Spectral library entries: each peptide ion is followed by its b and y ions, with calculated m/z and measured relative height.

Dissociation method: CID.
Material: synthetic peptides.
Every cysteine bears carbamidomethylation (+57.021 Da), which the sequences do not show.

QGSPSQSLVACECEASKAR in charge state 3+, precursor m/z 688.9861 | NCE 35
231.145 1 y4++
246.156 2 y2
266.664 1 y5++
273.119 4 b3
331.185 1 y6++
370.172 1 b4
374.251 4 y3
411.200 9 y7++
457.204 2 b5
461.283 7 y4
532.320 8 y5
555.737 17 y9++
585.263 4 b6
591.255 35 y10++
640.790 34 y11++
661.363 9 y6
672.295 20 b7
697.332 10 y12++
740.848 80 y13++
785.379 2 b8
804.877 39 y14++
821.393 8 y7
848.393 23 y15++
884.447 2 b9
896.919 100 y16++
910.401 3 b17++
945.920 2 b18++
950.436 5 y8
955.484 2 b10
968.946 5 y18++
1110.467 5 y9
1115.515 1 b11
1181.504 6 y10
1280.572 1 y11

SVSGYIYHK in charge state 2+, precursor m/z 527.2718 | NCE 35
187.108 14 b2
274.140 3 b3
284.172 3 y2
331.161 1 b4
362.195 3 y5++
434.222 100 y7++
447.235 11 y3
454.219 16 b8++
483.756 6 y8++
494.225 7 b5
560.319 10 y4
607.309 1 b6
723.382 8 y5
770.372 1 b7
780.404 15 y6
867.436 87 y7
907.431 11 b8
966.504 1 y8

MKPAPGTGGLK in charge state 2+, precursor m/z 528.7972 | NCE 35
238.147 1 y5++
260.143 17 b2
260.197 17 y2
291.657 1 b6++
315.184 1 y7++
317.218 1 y3
342.181 1 b7++
350.703 1 y8++
357.195 1 b3
374.240 1 y4
399.202 7 b9++
399.229 7 y9++
428.233 1 b4
455.744 1 b10++
463.277 1 y10++
475.287 1 y5
532.309 1 y6
582.307 1 b6
629.362 5 y7
683.354 1 b7
700.399 1 y8
740.376 1 b8
797.397 100 b9
797.452 100 y9
910.482 1 b10
925.547 1 y10

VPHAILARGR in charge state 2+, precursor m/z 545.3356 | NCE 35
175.119 3 y1
197.128 1 b2
232.140 4 y2
316.200 9 b6++
334.187 5 b3
343.227 1 y6++
378.746 2 y7++
388.242 2 y3
405.224 7 b4
429.769 7 b8++
447.275 100 y8++
458.280 4 b9++
459.279 6 y4
495.801 37 y9++
518.309 6 b5
572.363 8 y5
631.393 3 b6
685.447 11 y6
702.430 2 b7
756.484 13 y7
858.531 3 b8
893.543 6 y8
915.552 5 b9
990.596 1 y9

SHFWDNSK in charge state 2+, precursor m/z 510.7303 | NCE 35
147.113 1 y1
225.098 46 b2
232.111 1 y4++
234.145 2 y2
325.151 1 y5++
337.140 1 b5++
348.188 11 y3
372.167 23 b3
394.162 1 b6++
398.685 1 y6++
437.678 1 b7++
463.215 5 y4
467.214 19 y7++
558.246 2 b4
649.294 35 y5
673.273 12 b5
787.316 2 b6
796.362 100 y6
874.348 3 b7
933.421 1 y7

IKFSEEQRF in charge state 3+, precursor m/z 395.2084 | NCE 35
166.086 6 y1
195.131 1 b3++
225.627 3 y3++
238.647 1 b4++
242.186 13 b2
290.148 5 y4++
303.168 13 b5++
322.187 10 y2
354.669 2 y5++
367.690 20 b6++
389.255 43 b3
398.185 1 y6++
431.719 2 b7++
450.246 39 y3
471.719 42 y7++
476.287 2 b4
509.769 15 b8++
535.767 100 y8++
579.289 21 y4
605.329 6 b5
708.331 3 y5
734.372 1 b6
795.363 1 y6
862.430 1 b7
942.432 1 y7